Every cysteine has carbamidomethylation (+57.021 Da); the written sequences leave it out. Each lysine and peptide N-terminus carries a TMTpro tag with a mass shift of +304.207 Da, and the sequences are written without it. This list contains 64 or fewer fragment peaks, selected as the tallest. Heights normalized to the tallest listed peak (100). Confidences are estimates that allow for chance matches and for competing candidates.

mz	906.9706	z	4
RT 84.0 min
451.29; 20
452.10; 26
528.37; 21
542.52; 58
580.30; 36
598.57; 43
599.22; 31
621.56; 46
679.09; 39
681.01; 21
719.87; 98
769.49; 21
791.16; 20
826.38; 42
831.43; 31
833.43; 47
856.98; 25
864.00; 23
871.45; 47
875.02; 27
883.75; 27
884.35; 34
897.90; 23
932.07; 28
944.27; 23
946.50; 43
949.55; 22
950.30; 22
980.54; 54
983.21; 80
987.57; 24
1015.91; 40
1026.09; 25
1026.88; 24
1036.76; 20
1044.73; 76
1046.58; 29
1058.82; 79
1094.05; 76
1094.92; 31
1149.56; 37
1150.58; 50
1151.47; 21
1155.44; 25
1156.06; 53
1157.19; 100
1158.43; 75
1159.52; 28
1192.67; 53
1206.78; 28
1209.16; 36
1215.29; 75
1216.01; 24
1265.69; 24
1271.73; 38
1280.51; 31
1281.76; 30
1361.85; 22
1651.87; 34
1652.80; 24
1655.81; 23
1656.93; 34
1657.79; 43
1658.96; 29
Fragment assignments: y1 = 451.29; b8^2+ = 542.52; y2 = 580.30; y3 = 679.09; b11^2+ = 719.87; b12^2+ = 769.49; b13^2+ = 826.38; b6 = 831.43; b22^3+ = 864.00; b7 = 946.50; y15^2+ = 987.57; b26^3+ = 1015.91; b17^2+ = 1026.09; y6 = 1036.76; y16^2+ = 1044.73; y17^2+ = 1094.05; y7-18 = 1155.44; y19^2+ = 1215.29; y20^2+ = 1271.73; b13 = 1651.87; b13 iso1 = 1652.80; y12-18 = 1655.81
Assignment: AGVLADDHLIEVNGENVENASHEEVVEK
Match confidence: very strong, 99%
Modified residues: only the fixed ones
Elemental formula: C143[13C]14H252N38[15N]4O55
Theoretical neutral mass: 3623.8564 Da
Backbone bonds with an ion: 12 of 27
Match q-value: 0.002
Protein: Na(+)/H(+) exchange regulatory cofactor NHE-RF3 (Pdzk1, Q9JIL4)
Residues: 172-199

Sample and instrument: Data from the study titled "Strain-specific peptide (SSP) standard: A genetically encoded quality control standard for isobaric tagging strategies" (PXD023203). The material is from Mus musculus. Conditions of this sample: material: liver; mixed channels: liver from 8 mouse strains (129S1/SvImJ, A/J, C57BL/6J, CAST/EiJ, NOD/ShiLtJ, NZO/HlLtJ, PWK/PhJ, WSB/EiJ). The proteins were cleaved with trypsin. Acquisition: CID on Orbitrap Eclipse. Fragment m/z values are accurate only to about 0.5.